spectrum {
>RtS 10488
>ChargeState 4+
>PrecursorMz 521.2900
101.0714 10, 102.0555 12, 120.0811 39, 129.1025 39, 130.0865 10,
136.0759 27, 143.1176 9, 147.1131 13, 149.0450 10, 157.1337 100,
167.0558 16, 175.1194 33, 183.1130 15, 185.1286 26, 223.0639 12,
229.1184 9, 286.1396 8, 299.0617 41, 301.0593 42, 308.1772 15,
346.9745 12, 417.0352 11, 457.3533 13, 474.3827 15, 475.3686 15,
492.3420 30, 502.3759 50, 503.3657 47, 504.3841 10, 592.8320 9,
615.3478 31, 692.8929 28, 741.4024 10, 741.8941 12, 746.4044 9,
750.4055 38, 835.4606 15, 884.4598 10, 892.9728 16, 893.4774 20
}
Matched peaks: 175.1194: y1 | 615.3478: y4 | 308.1772: y4++ | 592.8320: y9++ | 692.8929: y11++ | 750.4055: y12++ | 835.4606: y14++ | 892.9728: y15++ | 185.1286: b2 | 741.4024: y12-H2O++ | 741.8941: y12-NH3++ | 884.4598: y15-NH3++ | 157.1337: a2 | 229.1184: int(LN[Deamidated]) | 286.1396: int(LN[Deamidated]G) | 120.0811: immonium F | 893.4774: y15++ isotope
What it could be:
1. AILN[Deamidated]GIDSINKVLDHFRR | 0.90
Mods: deamidation on N4
Theoretical neutral mass: 2081.1382 Da
Intensity explained: 47%
Precursor neutral mass: 2081.131 Da

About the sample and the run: The sample originates from Homo sapiens. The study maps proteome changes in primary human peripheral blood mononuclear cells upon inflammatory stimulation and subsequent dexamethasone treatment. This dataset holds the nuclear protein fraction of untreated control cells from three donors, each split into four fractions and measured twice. Recorded for this sample: material: peripheral blood mononuclear cells; treatment: untreated control; extract: nuclear proteins; method: Q Exactive LC-MS/MS. For digestion, trypsin was used. Fragmentation technique: HCD.